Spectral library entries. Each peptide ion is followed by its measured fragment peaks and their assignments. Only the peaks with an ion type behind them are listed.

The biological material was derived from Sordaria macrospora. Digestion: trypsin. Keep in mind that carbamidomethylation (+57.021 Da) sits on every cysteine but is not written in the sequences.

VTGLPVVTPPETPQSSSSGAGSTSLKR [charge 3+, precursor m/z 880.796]
1) 197.128(73) (internal PV)
2) 201.123(37) (b2)
3) 226.119(18) (internal PQ)
4) 240.134(134) (b3-18)
5) 258.145(72) (b3)
6) 296.196(66) (internal PVV)
7) 343.234(117) (a4)
8) 371.228(25) (b4)
9) 397.247(47) (internal PVVT)
10) 567.347(19) (b6)
11) 748.439(25) (y7)
12) 963.522(20) (y10)
13) 1037.513(23) (y21^2)
14) 1038.023(47) (y21^2+i)
15) 1050.547(20) (y11)
16) 1137.570(18) (y12)
17) 1449.731(137) (y15)
18) 1550.775(35) (y16)
19) 1776.855(46) (y18)
20) 1855.901(47) (y19-18)
21) 1873.911(1000) (y19)
22) 1974.968(244) (y20)
23) 2252.122(28) (y23-18)
P(correct): 99%

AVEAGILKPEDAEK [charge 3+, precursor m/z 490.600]
1) 102.054(47) (immonium E)
2) 129.102(317) (y1-18)
3) 130.086(84) (y1-17)
4) 143.118(1000) (a2)
5) 147.113(140) (y1)
6) 171.113(319) (b2)
7) 173.092(52) (internal EA-28)
8) 183.076(61) (internal EA-18)
9) 201.088(30) (internal EA)
10) 229.118(35) (internal VE)
11) 242.150(68) (internal AGI)
12) 242.186(96) (internal LK)
13) 258.108(108) (internal EAG)
14) 258.144(45) (y2-18)
15) 300.154(44) (b3)
16) 342.128(39) (internal PED)
17) 343.197(68) (a4)
18) 347.192(127) (y3)
19) 353.182(92) (b4-18)
20) 355.234(29) (internal AGIL)
21) 371.194(68) (b4)
22) 413.166(31) (internal PEDA)
23) 462.219(56) (y4)
24) 542.208(83) (internal PEDAE)
25) 550.304(117) (y10^2)
26) 585.822(182) (y11^2)
27) 650.342(288) (y12^2)
28) 670.304(63) (y6-18)
29) 688.315(729) (y6)
30) 699.873(30) (y13^2)
31) 816.410(251) (y7)
32) 929.493(304) (y8)
33) 1099.608(72) (y10)
34) 1281.668(210) (y12-18)
P(correct): 99%

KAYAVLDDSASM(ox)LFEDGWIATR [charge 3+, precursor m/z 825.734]
1) 175.118(109) (y1)
2) 235.074(73) (internal SM(ox))
3) 274.102(128) (internal DSA)
4) 276.166(120) (y2)
5) 347.203(326) (y3)
6) 434.238(58) (b4)
7) 460.287(252) (y4)
8) 533.308(217) (b5)
9) 703.388(682) (y6)
10) 818.413(627) (y7)
11) 876.447(74) (b8)
12) 929.449(141) (y8-18)
13) 945.456(80) (b9-18)
14) 947.455(1000) (y8)
15) 963.474(69) (b9)
16) 1034.511(250) (b10)
17) 1094.527(958) (y9)
18) 1103.539(315) (b11-18)
19) 1121.540(77) (b11)
20) 1207.609(429) (y10)
21) 1250.567(150) (b12-18)
22) 1268.583(227) (b12)
23) 1381.655(122) (b13)
P(correct): 99%